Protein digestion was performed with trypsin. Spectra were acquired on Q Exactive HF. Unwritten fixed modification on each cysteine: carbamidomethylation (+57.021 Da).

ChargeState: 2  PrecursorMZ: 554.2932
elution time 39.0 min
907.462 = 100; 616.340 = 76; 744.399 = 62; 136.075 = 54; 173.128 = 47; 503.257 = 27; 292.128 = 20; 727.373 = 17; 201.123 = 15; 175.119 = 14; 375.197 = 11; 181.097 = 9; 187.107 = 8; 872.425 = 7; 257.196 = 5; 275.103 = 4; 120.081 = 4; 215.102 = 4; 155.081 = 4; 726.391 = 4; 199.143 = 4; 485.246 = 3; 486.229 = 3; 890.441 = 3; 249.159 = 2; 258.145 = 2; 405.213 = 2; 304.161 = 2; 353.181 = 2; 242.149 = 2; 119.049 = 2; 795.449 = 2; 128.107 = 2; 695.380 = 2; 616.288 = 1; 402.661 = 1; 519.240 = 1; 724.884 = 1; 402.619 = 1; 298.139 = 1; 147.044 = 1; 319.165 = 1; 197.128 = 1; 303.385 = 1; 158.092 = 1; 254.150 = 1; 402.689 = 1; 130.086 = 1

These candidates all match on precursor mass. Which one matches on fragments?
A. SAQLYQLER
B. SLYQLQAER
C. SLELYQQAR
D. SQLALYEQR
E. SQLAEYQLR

Answer: B
Compare the matched b and y ions: 2 for A, 8 for B, 3 for C, 2 for D and 1 for E.

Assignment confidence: very strong, 99%
Assignments:
ion	m/z
y7	907.46
y5	616.34
y6	744.40
imm. Y	136.08
a2	173.13
y4	503.26
int. YQ	292.13
y6-NH3	727.37
b2	201.12
y1	175.12
y3	375.20
y6-H2O	726.39
y4-H2O	485.25
y4-NH3	486.23
y7-NH3	890.44
int. LYQ	405.21
y2	304.16
int. QL	242.15
y1-NH3	158.09